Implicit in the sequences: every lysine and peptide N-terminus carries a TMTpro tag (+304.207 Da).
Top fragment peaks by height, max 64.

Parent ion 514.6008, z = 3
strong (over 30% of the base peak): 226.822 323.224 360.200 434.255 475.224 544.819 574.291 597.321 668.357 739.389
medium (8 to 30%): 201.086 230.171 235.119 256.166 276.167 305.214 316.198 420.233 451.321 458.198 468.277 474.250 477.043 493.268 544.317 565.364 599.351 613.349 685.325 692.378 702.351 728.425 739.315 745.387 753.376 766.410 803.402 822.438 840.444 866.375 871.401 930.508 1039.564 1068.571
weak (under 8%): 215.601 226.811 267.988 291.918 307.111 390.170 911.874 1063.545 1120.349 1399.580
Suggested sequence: EYAATQVDGQR
Posterior probability: 0.99
Modifications: only the fixed ones
Formula: C59[13C]7H105N17[15N]2O23
Theoretical neutral mass: 1540.7806 Da
Mass error: -0.0 ppm
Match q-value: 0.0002
Fragment matches:
668.357	b3
597.321	b2
475.224	y4
360.200	y3
434.255	b1
739.389	b4
574.291	y5
685.325	y6-17
702.351	y6
458.198	y4-17
803.402	y7
305.214	tag ion
840.444	b5
822.438	b5-18

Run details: Enzyme used for proteolysis: trypsin. Which instrument? Orbitrap Fusion Lumos.